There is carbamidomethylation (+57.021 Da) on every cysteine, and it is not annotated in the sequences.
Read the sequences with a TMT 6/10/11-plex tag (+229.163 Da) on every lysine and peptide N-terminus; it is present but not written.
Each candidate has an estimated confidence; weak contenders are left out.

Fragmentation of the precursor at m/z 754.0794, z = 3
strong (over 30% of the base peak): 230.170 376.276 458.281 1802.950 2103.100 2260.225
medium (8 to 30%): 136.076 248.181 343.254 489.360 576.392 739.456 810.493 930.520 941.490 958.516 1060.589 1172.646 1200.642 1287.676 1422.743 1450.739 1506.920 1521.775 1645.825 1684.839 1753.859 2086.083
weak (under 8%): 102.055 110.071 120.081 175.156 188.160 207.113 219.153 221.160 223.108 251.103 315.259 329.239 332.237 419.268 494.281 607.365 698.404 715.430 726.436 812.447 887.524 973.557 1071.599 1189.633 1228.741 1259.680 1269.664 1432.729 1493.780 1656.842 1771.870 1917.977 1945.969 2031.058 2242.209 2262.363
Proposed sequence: IDTRNELESYAYSLK
Certainty: 99%
PTMs: only the fixed ones
Formula: C95[13C]8H164N22[15N]2O32
Intensity explained: 78%
Fragment assignments:
| m/z | ion |
|---|---|
| 102.055 | immonium E |
| 136.076 | immonium Y |
| 223.108 | int(SY-CO) |
| 230.170 | tag ion |
| 251.103 | int(SY) |
| 315.259 | a1 |
| 343.254 | b1 |
| 376.276 | y1 |
| 458.281 | b2 |
| 489.360 | y2 |
| 576.392 | y3 |
| 698.404 | b4-NH3 |
| 715.430 | b4 |
| 739.456 | y4 |
| 810.493 | y5 |
| 812.447 | b5-NH3 |
| 930.520 | a6 |
| 941.490 | b6-NH3 |
| 958.516 | b6 |
| 973.557 | y6 |
| 1060.589 | y7 |
| 1071.599 | b7 |
| 1172.646 | a8 |
| 1189.633 | y8 |
| 1200.642 | b8 |
| 1259.680 | a9 |
| 1269.664 | b9-H2O |
| 1287.676 | b9 |
| 1422.743 | a10 |
| 1432.729 | b10-H2O |
| 1450.739 | b10 |
| 1493.780 | a11 |
| 1521.775 | b11 |
| 1656.842 | a12 |
| 1684.839 | b12 |
| 1753.859 | b13-H2O |
| 1771.870 | b13 |
| 1802.950 | y13 |
| 1917.977 | y14 |
| 2260.225 | precursor |

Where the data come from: Origin (species): Homo sapiens. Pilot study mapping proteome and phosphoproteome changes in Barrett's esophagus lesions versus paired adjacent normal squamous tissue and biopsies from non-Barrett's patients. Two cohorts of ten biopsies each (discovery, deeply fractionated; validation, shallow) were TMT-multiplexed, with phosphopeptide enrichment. Recorded for this sample: material: esophageal biopsy; multiplexed: Barrett's esophagus, paired adjacent normal and non-Barrett's control biopsies. The digestion used trypsin. Instrument used: Q Exactive HF-X. Note that fragments of known charge are reported as if singly charged.